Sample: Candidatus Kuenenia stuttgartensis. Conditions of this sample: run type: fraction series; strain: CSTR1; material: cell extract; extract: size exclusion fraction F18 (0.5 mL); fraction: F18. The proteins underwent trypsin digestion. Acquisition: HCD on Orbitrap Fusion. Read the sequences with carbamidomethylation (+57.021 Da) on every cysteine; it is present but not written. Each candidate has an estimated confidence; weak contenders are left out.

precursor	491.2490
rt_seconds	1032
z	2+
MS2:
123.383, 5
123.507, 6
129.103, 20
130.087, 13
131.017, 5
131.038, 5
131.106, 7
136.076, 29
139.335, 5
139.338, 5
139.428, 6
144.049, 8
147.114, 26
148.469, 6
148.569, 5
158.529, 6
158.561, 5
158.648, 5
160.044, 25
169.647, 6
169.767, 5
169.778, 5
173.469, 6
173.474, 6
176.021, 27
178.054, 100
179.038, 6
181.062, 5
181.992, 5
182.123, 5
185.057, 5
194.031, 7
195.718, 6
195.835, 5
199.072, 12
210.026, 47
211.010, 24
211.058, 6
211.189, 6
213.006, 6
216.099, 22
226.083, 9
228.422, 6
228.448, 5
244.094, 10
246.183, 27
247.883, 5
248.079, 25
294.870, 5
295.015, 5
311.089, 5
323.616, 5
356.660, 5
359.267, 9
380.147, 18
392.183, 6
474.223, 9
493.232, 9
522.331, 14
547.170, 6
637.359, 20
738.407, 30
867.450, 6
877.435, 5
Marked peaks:
147.11,y1
246.18,y2
359.27,y3
522.33,y4
637.36,y5
738.41,y6
867.45,y7
244.09,b2
129.10,y1-H2O
130.09,y1-NH3
226.08,b2-H2O
216.10,a2
380.15,int. TDY
392.18,int. DYI
493.23,int. TDYI
136.08,imm. Y
ID: NETDYIVK 0.99
Protein match: Protein translocase subunit SecA (secA, Q1PUK6) | Position in protein: 312-319 | Species: Kuenenia stuttgartiensis | Measured neutral mass: 980.483 Da | Order not fixed by the main ion series: none